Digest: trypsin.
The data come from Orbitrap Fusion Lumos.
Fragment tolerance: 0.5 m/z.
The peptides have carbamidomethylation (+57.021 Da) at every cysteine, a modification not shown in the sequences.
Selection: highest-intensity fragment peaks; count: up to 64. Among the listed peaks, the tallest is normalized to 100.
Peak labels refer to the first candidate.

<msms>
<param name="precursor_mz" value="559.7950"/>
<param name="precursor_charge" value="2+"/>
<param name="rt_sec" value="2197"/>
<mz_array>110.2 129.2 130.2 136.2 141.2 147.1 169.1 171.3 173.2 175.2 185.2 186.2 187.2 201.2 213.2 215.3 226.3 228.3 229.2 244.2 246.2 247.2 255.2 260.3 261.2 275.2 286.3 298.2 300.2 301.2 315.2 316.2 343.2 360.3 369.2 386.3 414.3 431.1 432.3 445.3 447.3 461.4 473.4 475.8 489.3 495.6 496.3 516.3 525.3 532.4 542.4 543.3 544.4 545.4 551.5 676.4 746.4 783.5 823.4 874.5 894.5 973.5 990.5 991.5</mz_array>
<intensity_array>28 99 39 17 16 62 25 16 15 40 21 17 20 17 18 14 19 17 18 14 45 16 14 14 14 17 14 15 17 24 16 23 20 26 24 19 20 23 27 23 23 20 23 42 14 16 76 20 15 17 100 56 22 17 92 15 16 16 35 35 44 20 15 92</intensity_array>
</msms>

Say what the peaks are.
y1 = 147.1, y2 = 246.2, y4 = 432.3, y5 = 489.3, y9++ = 447.3, y10 = 990.5, b2 = 226.3, y1-H2O = 129.2, y2-H2O = 228.3, y2-NH3 = 229.2, y4-H2O = 414.3, y10-NH3 = 973.5

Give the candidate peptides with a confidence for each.
KPAFDAGGEVK [0.98]

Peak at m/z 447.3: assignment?
That peak, m/z 447.3, is y9++: the last 9 residues (AFDAGGEVK), charge 2+.

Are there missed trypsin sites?
No missed cleavages.

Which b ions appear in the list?
b2.